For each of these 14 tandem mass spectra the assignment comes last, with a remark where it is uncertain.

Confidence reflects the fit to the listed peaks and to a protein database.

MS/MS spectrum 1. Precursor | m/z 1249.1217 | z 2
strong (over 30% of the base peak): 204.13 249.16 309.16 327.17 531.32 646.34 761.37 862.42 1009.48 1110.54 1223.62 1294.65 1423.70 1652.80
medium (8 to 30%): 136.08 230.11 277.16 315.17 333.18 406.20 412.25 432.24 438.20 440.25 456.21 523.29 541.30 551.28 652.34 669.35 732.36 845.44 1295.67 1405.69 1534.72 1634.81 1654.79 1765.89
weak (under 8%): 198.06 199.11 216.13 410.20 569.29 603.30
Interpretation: YIEPTQITQEALTFTN[+0.9840]DVVEGK 99%
Fragment ions: [(136.08, "immonium Y"), (199.11, "PT internal"), (204.13, "y2"), (230.11, "TQ internal"), (249.16, "a2"), (277.16, "b2"), (309.16, "PTQ-H2O internal"), (315.17, "y3-H2O"), (327.17, "PTQ internal"), (333.18, "y3"), (406.20, "b3"), (432.24, "y4"), (440.25, "PTQI internal"), (456.21, "EPTQ internal"), (531.32, "y5"), (541.30, "PTQIT internal"), (603.30, "y11-H2O 2+"), (646.34, "y6"), (669.35, "PTQITQ internal"), (732.36, "b6"), (761.37, "y7"), (845.44, "b7"), (862.42, "y8"), (1009.48, "y9"), (1110.54, "y10"), (1223.62, "y11"), (1294.65, "y12"), (1405.69, "y13-H2O"), (1423.70, "y13"), (1534.72, "y14-NH3"), (1652.80, "y15"), (1765.89, "y16")]

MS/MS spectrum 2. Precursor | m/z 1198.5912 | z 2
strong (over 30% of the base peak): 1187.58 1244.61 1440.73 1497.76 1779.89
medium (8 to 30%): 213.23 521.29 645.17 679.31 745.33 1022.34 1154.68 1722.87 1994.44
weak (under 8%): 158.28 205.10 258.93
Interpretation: GFQGQVGPQGPVGPP[+15.9949]GLQGFQGDR 35%
Fragment ions: [(205.10, "b2"), (679.31, "y6"), (1187.58, "y11"), (1244.61, "y12"), (1440.73, "y14"), (1497.76, "y15"), (1722.87, "y17"), (1779.89, "y18")]

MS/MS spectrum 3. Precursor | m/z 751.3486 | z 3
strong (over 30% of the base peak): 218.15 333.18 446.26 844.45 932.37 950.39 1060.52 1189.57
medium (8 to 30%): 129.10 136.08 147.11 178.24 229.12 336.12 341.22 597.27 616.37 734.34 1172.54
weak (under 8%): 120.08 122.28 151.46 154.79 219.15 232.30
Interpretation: EGN[+0.9840]KNAGYDIESENNGIIDAK 45%; alternatively EGNKN[+0.9840]AGYDIESENNGIIDAK 45%
Fragment ions (top candidate): [(129.10, "y1-H2O"), (136.08, "immonium Y"), (147.11, "y1"), (218.15, "y2"), (229.12, "DI internal"), (333.18, "y3"), (336.12, "GYD internal"), (446.26, "y4"), (597.27, "b6-H2O"), (616.37, "y6"), (844.45, "y8"), (932.37, "b9-H2O"), (950.39, "b9"), (1060.52, "y10"), (1172.54, "y11-NH3"), (1189.57, "y11")]

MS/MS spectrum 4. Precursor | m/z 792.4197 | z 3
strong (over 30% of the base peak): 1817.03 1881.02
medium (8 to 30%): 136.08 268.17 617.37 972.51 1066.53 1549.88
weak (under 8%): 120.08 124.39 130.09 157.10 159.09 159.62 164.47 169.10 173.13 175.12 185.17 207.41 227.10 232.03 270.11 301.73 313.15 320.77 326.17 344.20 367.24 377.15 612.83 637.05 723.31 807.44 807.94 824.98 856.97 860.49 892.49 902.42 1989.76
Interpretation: VGSSYPAVVLITPAVTEPM[+15.9949]RDR as its M+1 isotope 85%
Fragment ions: [(136.08, "immonium Y"), (157.10, "b2"), (175.12, "y1"), (268.17, "PAV internal"), (313.15, "b4-H2O"), (367.24, "PAVV internal"), (807.44, "y14 2+"), (807.94, "y14 2+ 13C"), (824.98, "y15-CH4SO 2+"), (856.97, "y15 2+"), (860.49, "y16-CH4SO 2+"), (892.49, "y16 2+"), (902.42, "y7-H2O"), (1549.88, "y14-CH4SO"), (1817.03, "y17-CH4SO"), (1881.02, "y17")]

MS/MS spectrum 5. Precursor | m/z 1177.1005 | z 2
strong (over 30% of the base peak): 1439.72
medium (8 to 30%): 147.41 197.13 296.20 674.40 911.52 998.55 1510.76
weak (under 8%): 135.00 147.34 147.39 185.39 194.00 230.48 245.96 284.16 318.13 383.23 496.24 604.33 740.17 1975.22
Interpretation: TESPVVSAAAPSAADSPPLATTPSK as its M+1 isotope 90%
Fragment ions: [(197.13, "PV internal"), (284.16, "SPV internal"), (296.20, "PVV internal"), (318.13, "b3"), (383.23, "SPVV internal"), (496.24, "b5-H2O"), (604.33, "y6"), (911.52, "y9"), (998.55, "y10"), (1439.72, "y15"), (1510.76, "y16")]

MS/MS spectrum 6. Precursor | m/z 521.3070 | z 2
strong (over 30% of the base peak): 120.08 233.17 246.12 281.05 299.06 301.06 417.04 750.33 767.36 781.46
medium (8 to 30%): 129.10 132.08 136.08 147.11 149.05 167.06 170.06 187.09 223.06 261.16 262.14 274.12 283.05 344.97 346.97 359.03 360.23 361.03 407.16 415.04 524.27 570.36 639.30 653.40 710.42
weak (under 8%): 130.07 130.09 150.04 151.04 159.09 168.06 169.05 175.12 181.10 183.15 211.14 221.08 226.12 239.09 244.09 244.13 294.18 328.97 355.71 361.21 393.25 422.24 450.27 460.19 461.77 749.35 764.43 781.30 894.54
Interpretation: FLAGT[-18.0106]PIVNK 90%
Fragment ions: [(120.08, "immonium F"), (129.10, "y1-H2O"), (130.09, "y1-NH3"), (147.11, "y1"), (233.17, "a2"), (244.13, "y2-NH3"), (261.16, "b2"), (294.18, "T[-18.0106]PI internal"), (355.71, "y7 2+"), (360.23, "y3"), (393.25, "T[-18.0106]PIV internal"), (570.36, "y5"), (653.40, "y6"), (710.42, "y7"), (764.43, "y8-NH3"), (781.46, "b8"), (894.54, "y9")]

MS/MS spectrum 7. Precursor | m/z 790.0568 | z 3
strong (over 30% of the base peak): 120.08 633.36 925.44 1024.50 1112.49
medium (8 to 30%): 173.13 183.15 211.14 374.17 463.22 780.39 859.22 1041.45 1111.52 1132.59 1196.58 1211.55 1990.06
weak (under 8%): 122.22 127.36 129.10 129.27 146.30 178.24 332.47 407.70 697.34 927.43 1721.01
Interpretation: SIVHSSEGQVFSSEIM[+15.9949]PEFIK as its M+1 isotope 90%
Fragment ions: [(120.08, "immonium F"), (129.10, "y1-H2O"), (173.13, "a2"), (374.17, "PEF internal"), (463.22, "b9 2+"), (633.36, "y5"), (780.39, "y6"), (925.44, "b9"), (1024.50, "b10"), (1132.59, "y10-CH4SO"), (1196.58, "y10")]

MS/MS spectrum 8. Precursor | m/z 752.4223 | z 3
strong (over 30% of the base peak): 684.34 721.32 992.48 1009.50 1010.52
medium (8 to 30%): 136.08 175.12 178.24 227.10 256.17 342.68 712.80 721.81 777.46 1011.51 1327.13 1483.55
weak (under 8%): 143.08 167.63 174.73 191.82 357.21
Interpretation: [+43.0058]-VLTPQKPVNLLPEVPSHTSR 40%
Fragment ions: [(143.08, "b1"), (175.12, "y1"), (227.10, "PE internal"), (256.17, "b2"), (342.68, "y6 2+"), (357.21, "b3"), (684.34, "y6"), (777.46, "b14-H2O 2+"), (992.48, "y9-NH3"), (1009.50, "y9")]

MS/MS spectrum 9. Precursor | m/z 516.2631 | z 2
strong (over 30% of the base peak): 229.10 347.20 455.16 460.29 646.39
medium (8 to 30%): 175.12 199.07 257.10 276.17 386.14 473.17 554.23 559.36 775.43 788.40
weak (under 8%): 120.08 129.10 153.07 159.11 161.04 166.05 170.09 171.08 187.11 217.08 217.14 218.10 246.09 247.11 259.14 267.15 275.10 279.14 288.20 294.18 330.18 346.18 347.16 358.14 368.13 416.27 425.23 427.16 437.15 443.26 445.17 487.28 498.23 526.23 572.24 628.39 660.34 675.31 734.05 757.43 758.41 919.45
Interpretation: C[+39.9949]LESVIATR 75%
Fragment ions: [(159.11, "SV-CO internal"), (175.12, "y1"), (187.11, "SV internal"), (199.07, "ES-H2O internal"), (217.08, "ES internal"), (229.10, "a2"), (257.10, "b2"), (259.14, "y2-NH3"), (276.17, "y2"), (330.18, "y3-NH3"), (347.20, "y3"), (358.14, "a3"), (368.13, "b3-H2O"), (386.14, "b3"), (455.16, "b4-H2O"), (460.29, "y4"), (473.17, "b4"), (554.23, "b5-H2O"), (559.36, "y5"), (572.24, "b5"), (646.39, "y6"), (757.43, "y7-H2O"), (775.43, "y7")]

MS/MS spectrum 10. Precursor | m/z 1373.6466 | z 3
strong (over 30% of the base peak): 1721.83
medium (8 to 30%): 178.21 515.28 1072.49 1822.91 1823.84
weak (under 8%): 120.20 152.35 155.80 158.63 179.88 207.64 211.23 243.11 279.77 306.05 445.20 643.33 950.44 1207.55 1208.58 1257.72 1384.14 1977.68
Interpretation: AKQETPMDTQDKTTNQYESVTPPELNVNADEQPAEAK as its M+1 isotope 55%
Fragment ions: [(243.11, "NQ internal"), (445.20, "TTNQ internal"), (515.28, "y5"), (643.33, "y6"), (1072.49, "y10"), (1721.83, "y16"), (1822.91, "y17")]

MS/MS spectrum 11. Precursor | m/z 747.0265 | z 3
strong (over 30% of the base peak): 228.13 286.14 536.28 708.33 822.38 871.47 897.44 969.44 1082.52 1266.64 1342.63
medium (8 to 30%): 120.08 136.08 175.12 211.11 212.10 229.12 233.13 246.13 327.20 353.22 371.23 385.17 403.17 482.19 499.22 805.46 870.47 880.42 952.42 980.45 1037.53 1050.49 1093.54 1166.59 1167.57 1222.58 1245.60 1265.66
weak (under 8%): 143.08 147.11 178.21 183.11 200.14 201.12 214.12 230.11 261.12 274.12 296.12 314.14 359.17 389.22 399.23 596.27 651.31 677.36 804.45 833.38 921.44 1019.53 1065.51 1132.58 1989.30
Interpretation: LN[+0.9840]GLPSEANPYLFNGDFVDR 70%
Fragment ions: [(120.08, "immonium F"), (136.08, "immonium Y"), (175.12, "y1"), (201.12, "a2"), (211.11, "b2-H2O"), (212.10, "NP internal"), (229.12, "b2"), (233.13, "PY-CO internal"), (261.12, "PY internal"), (286.14, "b3"), (296.12, "PSE-H2O internal"), (314.14, "PSE internal"), (371.23, "a4"), (385.17, "PSEA internal"), (389.22, "y3"), (399.23, "b4"), (499.22, "PSEAN internal"), (536.28, "y4"), (596.27, "PSEANP internal"), (651.31, "y5"), (708.33, "y6"), (822.38, "y7"), (880.42, "b9-NH3"), (897.44, "b9"), (952.42, "y8-NH3"), (969.44, "y8"), (1065.51, "y9-NH3"), (1082.52, "y9"), (1245.60, "y10"), (1342.63, "y11")]

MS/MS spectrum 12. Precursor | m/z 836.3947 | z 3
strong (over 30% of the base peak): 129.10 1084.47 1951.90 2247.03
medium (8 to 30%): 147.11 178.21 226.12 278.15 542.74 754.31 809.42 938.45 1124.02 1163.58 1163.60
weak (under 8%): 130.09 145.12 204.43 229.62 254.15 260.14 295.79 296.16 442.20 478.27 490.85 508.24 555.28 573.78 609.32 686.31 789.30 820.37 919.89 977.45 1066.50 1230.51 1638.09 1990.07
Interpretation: MKPPTPDMDKSDPQESIMSLMK as its M+1 isotope 90%
Fragment ions: [(129.10, "y1-H2O"), (130.09, "y1-NH3"), (147.11, "y1"), (226.12, "PQ internal"), (260.14, "b2"), (278.15, "y2"), (296.16, "PPT internal"), (442.20, "PQES internal"), (478.27, "y4"), (508.24, "PPTPD internal"), (573.78, "y10-NH3 2+"), (686.31, "PQESIM internal"), (809.42, "y7"), (1066.50, "y19-H2O 2+"), (1124.02, "y20 2+"), (1163.58, "y10"), (2247.03, "y20")]

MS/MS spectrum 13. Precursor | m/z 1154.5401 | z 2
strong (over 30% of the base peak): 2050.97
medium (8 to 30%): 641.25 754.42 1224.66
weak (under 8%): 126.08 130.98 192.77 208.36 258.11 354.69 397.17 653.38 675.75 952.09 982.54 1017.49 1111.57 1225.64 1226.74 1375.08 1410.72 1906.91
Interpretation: EQPPSDEDWLELDTPQGPVR 90%
Fragment ions: [(258.11, "b2"), (397.17, "PPSD internal"), (653.38, "y6"), (754.42, "y7"), (982.54, "y9"), (1017.49, "y18-NH3 2+"), (1111.57, "y10"), (1224.66, "y11"), (1410.72, "y12"), (2050.97, "y18")]

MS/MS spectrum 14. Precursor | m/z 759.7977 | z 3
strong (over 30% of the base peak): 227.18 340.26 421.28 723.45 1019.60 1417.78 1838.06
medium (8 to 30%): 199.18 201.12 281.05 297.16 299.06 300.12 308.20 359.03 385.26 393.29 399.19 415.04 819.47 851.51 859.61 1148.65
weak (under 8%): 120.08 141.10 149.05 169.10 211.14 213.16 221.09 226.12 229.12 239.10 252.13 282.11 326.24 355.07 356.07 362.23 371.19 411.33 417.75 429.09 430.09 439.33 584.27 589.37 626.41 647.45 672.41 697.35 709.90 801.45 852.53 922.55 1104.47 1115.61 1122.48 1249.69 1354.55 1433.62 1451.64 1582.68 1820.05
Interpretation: LLLVPPLLPATEPAQPQLPLR as its M+1 isotope 99%
Fragment ions: [(141.10, "PA-CO internal"), (169.10, "PA internal"), (199.18, "a2"), (211.14, "PL internal"), (213.16, "LV internal"), (226.12, "QP internal"), (227.18, "b2"), (297.16, "PAQ internal"), (308.20, "PPL internal"), (326.24, "LLV internal"), (340.26, "b3"), (362.23, "y6 2+"), (385.26, "y3"), (399.19, "PATE internal"), (411.33, "a4"), (421.28, "PPLL internal"), (439.33, "b4"), (589.37, "PPLLPA internal"), (723.45, "y6"), (851.51, "y7"), (859.61, "b8"), (922.55, "y8"), (1019.60, "y9"), (1148.65, "y10"), (1249.69, "y11"), (1417.78, "y13"), (1820.05, "y17-H2O"), (1838.06, "y17")]

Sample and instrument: The study's record names Spodoptera frugiperda and Trichoplusia ni. The digestion used trypsin. Fragment m/z values are singly charged equivalents where a charge could be assigned, and as recorded otherwise.